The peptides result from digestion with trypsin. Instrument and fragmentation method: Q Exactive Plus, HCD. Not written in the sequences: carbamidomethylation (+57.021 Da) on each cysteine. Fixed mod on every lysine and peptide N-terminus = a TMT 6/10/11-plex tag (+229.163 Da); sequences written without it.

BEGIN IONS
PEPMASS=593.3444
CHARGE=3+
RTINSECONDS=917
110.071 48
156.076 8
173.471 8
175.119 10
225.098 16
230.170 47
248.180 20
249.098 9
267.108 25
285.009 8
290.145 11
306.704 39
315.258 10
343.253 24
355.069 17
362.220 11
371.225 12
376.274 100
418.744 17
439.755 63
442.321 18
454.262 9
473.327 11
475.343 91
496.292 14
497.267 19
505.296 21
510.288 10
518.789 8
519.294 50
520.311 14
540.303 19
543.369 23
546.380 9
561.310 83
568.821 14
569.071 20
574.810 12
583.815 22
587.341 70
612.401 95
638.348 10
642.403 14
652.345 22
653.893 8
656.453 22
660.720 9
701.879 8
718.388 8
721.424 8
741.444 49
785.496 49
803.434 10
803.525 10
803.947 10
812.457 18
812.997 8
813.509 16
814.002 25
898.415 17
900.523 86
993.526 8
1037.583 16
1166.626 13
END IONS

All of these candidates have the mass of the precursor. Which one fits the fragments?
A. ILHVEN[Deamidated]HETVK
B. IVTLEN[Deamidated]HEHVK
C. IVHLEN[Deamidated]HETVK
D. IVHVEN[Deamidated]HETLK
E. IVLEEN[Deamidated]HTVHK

B (IVTLEN[Deamidated]HEHVK). For the b and y ions, the match counts are 6 for A, 22 for B, 7 for C, 5 for D and 9 for E.

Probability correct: 0.99
What each peak is:
376.274: y1
612.401: y3
475.343: y2
900.523: b6
587.341: precursor-H2O(3+)
439.755: y5(2+)
519.294: b7(2+)
785.496: b5
741.444: y4
110.071: imm(H)
230.170: cleaved tag
306.704: y3(2+)
267.108: internal HE
343.253: b1
543.369: b3
652.345: b9(2+)
583.815: b8(2+)
656.453: b4
497.267: y6(2+)
442.321: b2
1037.583: b7
1166.626: b8
371.225: y4(2+)
574.810: b8-H2O(2+)
362.220: y4-H2O(2+)
315.258: a1
510.288: b7-H2O(2+)
249.098: internal HE-H2O
718.388: y10(2+)
701.879: b10(2+)
993.526: y6